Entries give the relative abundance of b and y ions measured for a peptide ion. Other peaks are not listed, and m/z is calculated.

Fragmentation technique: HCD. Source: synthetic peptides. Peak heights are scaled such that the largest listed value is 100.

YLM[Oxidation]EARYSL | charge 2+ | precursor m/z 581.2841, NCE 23
885.413 : 100 (y7)
443.210 : 40 (y7++)
738.378 : 40 (y6)
277.155 : 36 (b2)
515.737 : 28 (b8++)
499.752 : 25 (y8++)
609.336 : 19 (y5)
424.190 : 15 (b3)
538.298 : 10 (y4)
943.434 : 9 (b7)
998.498 : 9 (y8)
219.134 : 8 (y2)
780.371 : 8 (b6)
472.221 : 7 (b7++)
1030.466 : 6 (b8)
553.233 : 5 (b4)
132.102 : 4 (y1)
382.197 : 4 (y3)
624.270 : 3 (b5)
390.689 : 2 (b6++)

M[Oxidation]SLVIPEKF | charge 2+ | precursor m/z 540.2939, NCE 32
520.277 : 100 (y4)
348.159 : 39 (b3)
235.075 : 33 (b2)
294.181 : 29 (y2)
633.361 : 29 (y5)
447.227 : 25 (b4)
732.429 : 12 (y6)
845.513 : 8 (y7)
932.545 : 7 (y8)
560.311 : 6 (b5)
166.086 : 3 (y1)
423.224 : 3 (y3)

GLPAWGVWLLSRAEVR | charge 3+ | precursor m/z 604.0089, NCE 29
736.412 : 100 (y12++)
820.457 : 86 (y14++)
643.372 : 52 (y11++)
771.931 : 50 (y13++)
565.327 : 12 (y9++)
274.187 : 10 (y2)
171.113 : 7 (b2)
614.862 : 7 (y10++)
175.119 : 3 (y1)
268.166 : 3 (b3)
339.203 : 2 (b4)
472.288 : 2 (y8++)
525.282 : 2 (b5)

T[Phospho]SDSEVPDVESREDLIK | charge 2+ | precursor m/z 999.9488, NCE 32
1300.674 : 100 (y11)
650.841 : 30 (y11++)
808.412 : 19 (y14++)
147.113 : 13 (y1)
1088.595 : 13 (y9)
700.375 : 9 (y12++)
860.484 : 8 (y7)
989.526 : 8 (y8)
1399.743 : 8 (y12)
260.197 : 6 (y2)
373.281 : 6 (y3)
909.442 : 6 (y16++)
865.926 : 4 (y15++)
1203.622 : 4 (y10)
1615.817 : 4 (y14)
488.308 : 2 (y4)

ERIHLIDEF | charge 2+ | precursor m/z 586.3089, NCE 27
503.769 : 100 (b8++)
439.248 : 81 (b7++)
762.462 : 52 (b6)
649.378 : 45 (b5)
536.294 : 35 (b4)
877.489 : 29 (b7)
325.193 : 22 (b5++)
166.086 : 17 (y1)
381.735 : 14 (b6++)
1006.532 : 14 (b8)
410.156 : 11 (y3)
295.129 : 7 (y2)
523.240 : 6 (y4)
399.235 : 5 (b3)
636.324 : 5 (y5)
268.651 : 4 (b4++)
286.151 : 4 (b2)
773.383 : 4 (y6)
521.788 : 2 (y8++)
886.467 : 2 (y7)

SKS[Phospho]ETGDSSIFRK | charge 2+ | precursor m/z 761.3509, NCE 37
216.134 : 100 (b2)
1139.569 : 77 (y10)
737.430 : 66 (y6)
1010.527 : 59 (y9)
909.479 : 42 (y8)
852.457 : 11 (y7)
650.398 : 8 (y5)
450.282 : 7 (y3)
147.113 : 6 (y1)
303.214 : 6 (y2)
505.767 : 3 (y9++)

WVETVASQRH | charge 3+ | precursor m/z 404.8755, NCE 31
598.306 : 100 (y5)
156.077 : 67 (y1)
527.268 : 67 (y4)
697.374 : 27 (y6)
299.656 : 20 (y5++)
440.236 : 20 (y3)
798.422 : 19 (y7)
264.138 : 14 (y4++)
286.155 : 10 (b2)
349.191 : 8 (y6++)
399.714 : 8 (y7++)
464.236 : 8 (y8++)
513.770 : 4 (y9++)
529.275 : 4 (b9++)
927.464 : 4 (y8)
312.178 : 3 (y2)
516.245 : 3 (b4)
415.198 : 2 (b3)

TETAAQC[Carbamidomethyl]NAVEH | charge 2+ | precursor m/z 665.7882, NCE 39
231.098 : 100 (b2)
156.077 : 72 (y1)
285.119 : 38 (y2)
384.188 : 24 (y3)
332.145 : 23 (b3)
729.298 : 18 (y6)
455.225 : 15 (y4)
569.268 : 12 (y5)
928.394 : 11 (y8)
857.357 : 5 (y7)
999.431 : 5 (y9)
1100.479 : 4 (y10)
365.153 : 1 (y6++)
464.701 : 1 (y8++)

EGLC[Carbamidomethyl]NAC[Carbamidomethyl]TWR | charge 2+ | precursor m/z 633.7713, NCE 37
807.357 : 100 (y6)
967.387 : 86 (y7)
622.277 : 72 (y4)
693.314 : 70 (y5)
175.119 : 67 (y1)
187.071 : 47 (b2)
462.246 : 39 (y3)
361.198 : 29 (y2)
300.155 : 11 (b3)
1080.471 : 9 (y8)
1137.493 : 6 (y9)

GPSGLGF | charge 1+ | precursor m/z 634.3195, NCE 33
412.219 : 100 (b5)
299.135 : 69 (b4)
242.114 : 63 (b3)
223.108 : 59 (y2)
155.081 : 41 (b2)
469.241 : 36 (b6)
577.298 : 18 (y6)
166.086 : 17 (y1)
336.192 : 11 (y3)
393.213 : 10 (y4)
480.245 : 2 (y5)

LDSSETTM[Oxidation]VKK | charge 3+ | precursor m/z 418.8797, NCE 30
723.407 : 100 (y6)
513.760 : 74 (y9++)
571.274 : 68 (y10++)
470.244 : 61 (y8++)
852.450 : 57 (y7)
229.118 : 51 (b2)
147.113 : 49 (y1)
622.359 : 49 (y5)
939.482 : 41 (y8)
275.208 : 32 (y2)
521.312 : 21 (y4)
374.276 : 20 (y3)
426.728 : 15 (y7++)
362.207 : 11 (y6++)

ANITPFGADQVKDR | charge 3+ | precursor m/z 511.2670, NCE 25
566.791 : 100 (y10++)
617.315 : 50 (y11++)
186.087 : 22 (b2)
673.857 : 16 (y12++)
400.219 : 9 (b4)
299.171 : 7 (b3)
518.265 : 5 (y9++)
888.453 : 4 (y8)
444.730 : 3 (y8++)
175.119 : 2 (y1)
645.368 : 2 (y5)
1035.522 : 2 (y9)
644.340 : 1 (b6)
730.878 : 1 (y13++)